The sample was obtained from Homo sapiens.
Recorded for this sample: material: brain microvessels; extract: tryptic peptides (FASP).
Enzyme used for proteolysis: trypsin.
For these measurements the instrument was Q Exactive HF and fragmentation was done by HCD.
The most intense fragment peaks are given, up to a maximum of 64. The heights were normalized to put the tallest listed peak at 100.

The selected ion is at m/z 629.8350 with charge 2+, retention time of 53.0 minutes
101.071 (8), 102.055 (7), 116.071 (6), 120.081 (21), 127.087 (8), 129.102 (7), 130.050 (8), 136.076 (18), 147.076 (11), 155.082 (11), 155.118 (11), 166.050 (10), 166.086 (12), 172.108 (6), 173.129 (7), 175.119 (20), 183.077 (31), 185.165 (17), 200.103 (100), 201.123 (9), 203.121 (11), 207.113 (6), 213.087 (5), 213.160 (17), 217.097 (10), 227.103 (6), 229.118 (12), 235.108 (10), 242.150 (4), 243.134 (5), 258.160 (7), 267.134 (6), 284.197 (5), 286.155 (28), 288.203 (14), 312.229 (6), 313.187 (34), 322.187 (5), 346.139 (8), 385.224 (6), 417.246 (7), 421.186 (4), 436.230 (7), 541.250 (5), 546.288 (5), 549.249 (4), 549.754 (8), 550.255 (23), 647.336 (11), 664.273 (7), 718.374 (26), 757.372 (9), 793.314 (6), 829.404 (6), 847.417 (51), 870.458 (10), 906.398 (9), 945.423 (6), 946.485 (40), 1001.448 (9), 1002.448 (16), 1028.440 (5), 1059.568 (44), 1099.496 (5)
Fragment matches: 101.071 (imm. Q) | 102.055 (imm. E) | 172.108 (a2) | 175.119 (y1) | 183.077 (b2-NH3) | 185.165 (int. LV-CO) | 200.103 (b2) | 201.123 (int. VE-CO) | 213.160 (int. LV) | 229.118 (int. VE) | 242.150 (int. QL) | 243.134 (int. EL) | 288.203 (y2) | 313.187 (b3) | 417.246 (y3) | 546.288 (y4) | 647.336 (y5) | 718.374 (y6) | 829.404 (y7-H2O) | 847.417 (y7) | 946.485 (y8) | 1059.568 (y9)
Call: AQLVEATEELR
Probability correct: 0.99
Modifications: none
Elemental formula: C53H91N15O20
Theoretical neutral mass: 1257.6565 Da
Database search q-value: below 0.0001
Species: Homo sapiens
Precursor neutral mass: 1257.655 Da
Stretches of unproven order: A1-Q2